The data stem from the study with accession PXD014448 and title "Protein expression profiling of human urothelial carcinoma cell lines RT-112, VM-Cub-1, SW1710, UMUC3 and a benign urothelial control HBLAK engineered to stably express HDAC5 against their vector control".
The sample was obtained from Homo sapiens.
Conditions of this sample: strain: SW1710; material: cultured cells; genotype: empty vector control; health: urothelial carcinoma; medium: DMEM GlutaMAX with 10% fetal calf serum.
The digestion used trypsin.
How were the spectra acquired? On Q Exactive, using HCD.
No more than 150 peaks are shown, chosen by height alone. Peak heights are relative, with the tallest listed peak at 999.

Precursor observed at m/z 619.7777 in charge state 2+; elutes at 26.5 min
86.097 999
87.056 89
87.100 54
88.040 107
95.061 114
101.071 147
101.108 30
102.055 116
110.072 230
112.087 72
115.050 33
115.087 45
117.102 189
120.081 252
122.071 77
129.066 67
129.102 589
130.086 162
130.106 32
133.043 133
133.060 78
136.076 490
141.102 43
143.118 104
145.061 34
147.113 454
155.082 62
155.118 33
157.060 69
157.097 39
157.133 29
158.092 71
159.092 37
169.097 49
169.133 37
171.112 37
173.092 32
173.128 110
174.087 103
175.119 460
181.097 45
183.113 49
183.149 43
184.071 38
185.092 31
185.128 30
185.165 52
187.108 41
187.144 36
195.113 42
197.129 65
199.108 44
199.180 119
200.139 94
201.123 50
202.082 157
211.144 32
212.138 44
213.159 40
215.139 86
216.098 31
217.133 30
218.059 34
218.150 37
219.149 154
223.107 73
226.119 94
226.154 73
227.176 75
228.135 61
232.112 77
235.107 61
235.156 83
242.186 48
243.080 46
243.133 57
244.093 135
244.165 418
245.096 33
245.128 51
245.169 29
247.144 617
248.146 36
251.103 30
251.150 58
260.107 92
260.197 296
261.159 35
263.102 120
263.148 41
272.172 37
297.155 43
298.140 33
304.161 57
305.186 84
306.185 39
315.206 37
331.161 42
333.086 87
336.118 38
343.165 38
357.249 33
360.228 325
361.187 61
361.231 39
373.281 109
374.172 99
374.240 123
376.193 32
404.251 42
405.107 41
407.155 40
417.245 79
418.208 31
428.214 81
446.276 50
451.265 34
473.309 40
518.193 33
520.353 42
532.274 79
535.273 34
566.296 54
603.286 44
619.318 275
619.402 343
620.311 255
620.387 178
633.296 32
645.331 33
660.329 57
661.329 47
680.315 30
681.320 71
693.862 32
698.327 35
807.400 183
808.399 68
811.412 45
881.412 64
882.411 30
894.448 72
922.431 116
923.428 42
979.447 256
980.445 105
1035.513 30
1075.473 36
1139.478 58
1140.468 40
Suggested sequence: VC[Carbamidomethyl]GDFQDIER [99%]
Mods: carbamidomethylation on C2; Precursor mass error: +0.9 ppm; Backbone bonds with an ion: 9 of 9; Protein match: E3 ubiquitin-protein ligase DTX3L (DTX3L, Q8TDB6); Precursor neutral mass: 1237.541 Da; Order not shown by the fragments: none
Fragment matches: {"86.10": "L/I immonium", "87.10": "L/I immonium isotope", "88.04": "D immonium", "101.07": "Q immonium", "102.06": "E immonium", "112.09": "R-NH3 immonium", "120.08": "F immonium", "133.04": "C(cam) immonium", "158.09": "y(1)-NH3", "175.12": "y(1)", "232.11": "a(2)", "260.11": "b(2)", "304.16": "y(2)", "333.09": "internal-C[Carbamidomethyl]GD", "417.25": "y(3)", "532.27": "y(4)", "660.33": "y(5)", "661.33": "y(5) isotope", "807.40": "y(6)", "808.40": "y(6) isotope", "922.43": "y(7)", "923.43": "y(7) isotope", "979.45": "y(8)", "980.45": "y(8) isotope", "1139.48": "y(9)"}